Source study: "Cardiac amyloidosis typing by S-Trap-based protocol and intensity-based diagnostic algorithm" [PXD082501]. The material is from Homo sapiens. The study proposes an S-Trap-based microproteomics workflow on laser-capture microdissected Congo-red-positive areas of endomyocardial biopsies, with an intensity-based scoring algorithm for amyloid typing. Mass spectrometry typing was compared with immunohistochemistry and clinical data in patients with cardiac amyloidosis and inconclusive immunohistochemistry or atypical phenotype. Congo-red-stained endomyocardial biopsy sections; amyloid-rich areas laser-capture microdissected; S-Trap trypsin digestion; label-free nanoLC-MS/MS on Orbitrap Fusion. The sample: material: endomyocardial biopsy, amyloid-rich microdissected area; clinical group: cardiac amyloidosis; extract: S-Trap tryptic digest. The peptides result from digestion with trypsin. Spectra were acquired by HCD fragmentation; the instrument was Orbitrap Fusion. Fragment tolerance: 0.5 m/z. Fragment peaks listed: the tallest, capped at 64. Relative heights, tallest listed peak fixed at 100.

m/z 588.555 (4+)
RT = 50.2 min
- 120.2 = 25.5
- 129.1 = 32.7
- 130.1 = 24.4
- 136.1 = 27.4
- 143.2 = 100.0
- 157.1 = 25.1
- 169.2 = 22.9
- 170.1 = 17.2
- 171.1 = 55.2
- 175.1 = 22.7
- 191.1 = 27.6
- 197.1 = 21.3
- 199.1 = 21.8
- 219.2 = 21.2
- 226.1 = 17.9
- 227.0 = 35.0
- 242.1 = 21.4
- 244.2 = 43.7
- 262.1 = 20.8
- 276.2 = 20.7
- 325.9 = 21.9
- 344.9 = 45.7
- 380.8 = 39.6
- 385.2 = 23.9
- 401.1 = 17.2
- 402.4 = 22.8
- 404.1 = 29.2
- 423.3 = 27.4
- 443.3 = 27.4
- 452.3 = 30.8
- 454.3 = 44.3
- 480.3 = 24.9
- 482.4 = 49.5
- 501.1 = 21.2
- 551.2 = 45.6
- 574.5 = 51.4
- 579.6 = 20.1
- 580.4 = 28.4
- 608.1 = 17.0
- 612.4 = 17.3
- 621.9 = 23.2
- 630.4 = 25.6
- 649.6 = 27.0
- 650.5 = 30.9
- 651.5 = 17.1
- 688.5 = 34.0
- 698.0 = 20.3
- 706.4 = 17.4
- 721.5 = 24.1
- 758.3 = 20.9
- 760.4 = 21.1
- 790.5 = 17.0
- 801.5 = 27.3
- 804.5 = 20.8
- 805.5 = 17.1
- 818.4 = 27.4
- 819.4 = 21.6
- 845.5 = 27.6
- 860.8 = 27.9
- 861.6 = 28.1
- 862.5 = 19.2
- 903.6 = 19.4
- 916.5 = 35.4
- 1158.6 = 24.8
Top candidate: AVAFQNPQTHVIEN(deam)LHAAAYR (confidence 98%)
Modifications: deamidation on N14
Calculated monoisotopic mass: 2350.1818 Da
Share of listed intensity explained: 34%
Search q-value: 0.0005
Protein: Cytochrome b-c1 complex subunit 2, mitochondrial (UQCRC2, P22695)
Position in protein: 163-183
Order not shown by the fragments: A1-V2, F4-N6, P7-T9, H10-V11, I12-E13, A18-Y20
Fragment assignments: 120.2 Imm-F | 136.1 Imm-Y | 143.2 a2+ | 157.1 y1-H2O+ | 171.1 b2+ | 175.1 y1+ | 242.1 b3+ | 276.2 y5++ | 344.9 y6++ | 480.3 y4+ | 551.2 y5+ | 574.5 y15+++ | 688.5 y6+ | 698.0 y12++ | 801.5 y7+ | 916.5 y8+ | 1158.6 y10+